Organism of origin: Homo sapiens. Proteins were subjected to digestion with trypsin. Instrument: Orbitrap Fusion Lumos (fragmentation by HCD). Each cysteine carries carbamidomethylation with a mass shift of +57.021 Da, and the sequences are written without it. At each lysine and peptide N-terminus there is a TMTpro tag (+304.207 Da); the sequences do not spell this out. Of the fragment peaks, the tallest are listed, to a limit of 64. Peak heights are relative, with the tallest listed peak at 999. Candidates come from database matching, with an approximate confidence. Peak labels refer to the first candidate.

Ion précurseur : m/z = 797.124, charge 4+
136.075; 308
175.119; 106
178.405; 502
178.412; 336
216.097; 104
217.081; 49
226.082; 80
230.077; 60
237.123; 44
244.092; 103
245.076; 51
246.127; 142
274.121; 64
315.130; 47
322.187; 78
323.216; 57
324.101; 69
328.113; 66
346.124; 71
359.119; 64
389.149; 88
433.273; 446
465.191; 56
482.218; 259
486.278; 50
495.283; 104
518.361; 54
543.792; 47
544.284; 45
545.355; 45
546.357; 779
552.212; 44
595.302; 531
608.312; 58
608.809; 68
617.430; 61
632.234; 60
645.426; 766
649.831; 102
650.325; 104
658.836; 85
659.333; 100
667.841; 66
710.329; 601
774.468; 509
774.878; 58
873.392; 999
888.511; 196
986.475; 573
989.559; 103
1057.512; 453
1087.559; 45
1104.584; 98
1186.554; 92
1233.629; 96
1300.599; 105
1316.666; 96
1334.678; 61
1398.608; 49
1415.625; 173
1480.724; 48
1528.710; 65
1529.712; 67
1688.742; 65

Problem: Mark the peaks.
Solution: 873.392 [y6]; 546.357 [b2]; 645.426 [b3]; 710.329 [y5]; 986.475 [y7]; 595.302 [y4]; 774.468 [b4]; 1057.512 [y8]; 433.273 [b1]; 136.075 [imm. Y]; 482.218 [y3]; 888.511 [b5]; 1415.625 [y11]; 246.127 [int CI-CO]; 175.119 [y1]; 1300.599 [y10]; 216.097 [int NT]; 244.092 [int EN]; 989.559 [b6]; 1104.584 [b7]; 1316.666 [b9-H2O]; 1233.629 [b8]; 1186.554 [y9]; 389.149 [int CID]; 226.082 [int EN-H2O]; 322.187 [y2]; 346.124 [int TDE]; 324.101 [int YC]; 1529.712 [y12 isotope]; 328.113 [int TDE-H2O]; 1688.742 [y13]; 1528.710 [y12]; 359.119 [int DNE]; 274.121 [int CI]; 617.430 [a3]; 1334.678 [b9]; 230.077 [int DN]; 465.191 [y3-NH3]; 518.361 [a2]; 245.076 [int DE]; 217.081 [int TD]; 1398.608 [y11-NH3]; 1480.724 [b10-NH3]; 315.130 [int NEA]; 1087.559 [b7-NH3]; 552.212 [int YCID]

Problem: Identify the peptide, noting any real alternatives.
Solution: QLVENTDETYCIDNEALYDICFR (99%)

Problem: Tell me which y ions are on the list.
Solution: y1, y2, y3, y4, y5, y6, y7, y8, y9, y10, y11, y12 and y13.

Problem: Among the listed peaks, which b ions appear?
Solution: b1, b2, b3, b4, b5, b6, b7, b8 and b9.